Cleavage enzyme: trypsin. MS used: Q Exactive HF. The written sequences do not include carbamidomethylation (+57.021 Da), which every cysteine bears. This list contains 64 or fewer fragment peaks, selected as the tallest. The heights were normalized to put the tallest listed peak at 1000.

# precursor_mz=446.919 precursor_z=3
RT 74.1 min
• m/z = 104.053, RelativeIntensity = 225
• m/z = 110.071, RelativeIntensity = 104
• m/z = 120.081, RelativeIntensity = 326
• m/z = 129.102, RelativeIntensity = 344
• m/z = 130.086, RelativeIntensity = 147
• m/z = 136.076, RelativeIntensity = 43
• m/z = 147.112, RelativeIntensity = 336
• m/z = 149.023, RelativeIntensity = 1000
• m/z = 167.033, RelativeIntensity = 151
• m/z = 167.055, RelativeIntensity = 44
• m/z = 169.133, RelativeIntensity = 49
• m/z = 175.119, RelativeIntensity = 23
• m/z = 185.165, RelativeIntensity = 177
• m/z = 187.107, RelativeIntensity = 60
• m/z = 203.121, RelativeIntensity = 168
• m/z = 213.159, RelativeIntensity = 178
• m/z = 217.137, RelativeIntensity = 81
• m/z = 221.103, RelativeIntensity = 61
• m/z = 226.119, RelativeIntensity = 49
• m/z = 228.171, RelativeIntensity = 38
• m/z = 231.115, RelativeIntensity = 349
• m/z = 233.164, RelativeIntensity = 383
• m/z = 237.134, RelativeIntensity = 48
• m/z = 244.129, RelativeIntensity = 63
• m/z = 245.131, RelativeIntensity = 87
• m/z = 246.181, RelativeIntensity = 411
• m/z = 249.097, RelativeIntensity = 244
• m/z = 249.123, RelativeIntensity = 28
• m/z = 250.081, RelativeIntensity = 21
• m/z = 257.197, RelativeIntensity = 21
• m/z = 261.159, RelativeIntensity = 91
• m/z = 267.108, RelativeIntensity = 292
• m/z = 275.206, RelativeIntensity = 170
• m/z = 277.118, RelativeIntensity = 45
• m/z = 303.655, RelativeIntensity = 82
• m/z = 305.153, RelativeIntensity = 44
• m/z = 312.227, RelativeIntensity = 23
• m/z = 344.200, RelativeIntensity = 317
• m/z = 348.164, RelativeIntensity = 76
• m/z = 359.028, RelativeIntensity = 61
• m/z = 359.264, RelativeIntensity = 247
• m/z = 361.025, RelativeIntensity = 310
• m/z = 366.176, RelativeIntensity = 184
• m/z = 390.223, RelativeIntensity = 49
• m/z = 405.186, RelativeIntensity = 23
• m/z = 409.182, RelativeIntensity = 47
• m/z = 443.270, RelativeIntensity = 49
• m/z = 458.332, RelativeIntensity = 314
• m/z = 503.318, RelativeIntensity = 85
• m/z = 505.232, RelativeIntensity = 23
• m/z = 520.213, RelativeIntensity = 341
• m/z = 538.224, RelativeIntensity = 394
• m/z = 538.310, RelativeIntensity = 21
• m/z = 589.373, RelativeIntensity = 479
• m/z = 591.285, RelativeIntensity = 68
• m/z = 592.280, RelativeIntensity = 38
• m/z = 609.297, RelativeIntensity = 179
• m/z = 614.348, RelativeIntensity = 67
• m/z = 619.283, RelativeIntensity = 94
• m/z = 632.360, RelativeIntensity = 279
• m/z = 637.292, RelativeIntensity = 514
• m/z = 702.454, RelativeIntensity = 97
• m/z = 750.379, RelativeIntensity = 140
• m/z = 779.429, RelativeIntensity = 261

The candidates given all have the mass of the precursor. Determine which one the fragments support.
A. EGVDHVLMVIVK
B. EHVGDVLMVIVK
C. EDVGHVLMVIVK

Candidate B. A count of matched b and y ions gives 9 for A, 11 for B and 9 for C.

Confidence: almost certain, 99%
Peak labels: 104.05 Imm-M | 110.07 Imm-H | 129.10 y1-H2O | 130.09 y1-NH3 | 147.11 y1 | 185.17 internal VL-CO | 203.12 internal MV-CO | 213.16 internal VL | 217.14 internal LM-CO | 228.17 y2-H2O | 231.12 internal MV | 237.13 internal HV | 245.13 internal LM | 246.18 y2 | 249.10 b2-H2O | 267.11 b2 | 312.23 internal VIV | 344.20 internal VLM | 348.16 b3-H2O | 359.26 y3 | 366.18 b3 | 405.19 b4-H2O | 409.18 internal HVGD | 443.27 internal VLMV | 458.33 y4 | 520.21 b5-H2O | 538.22 b5 | 589.37 y5 | 609.30 a6 | 619.28 b6-H2O | 637.29 b6 | 702.45 y6 | 750.38 b7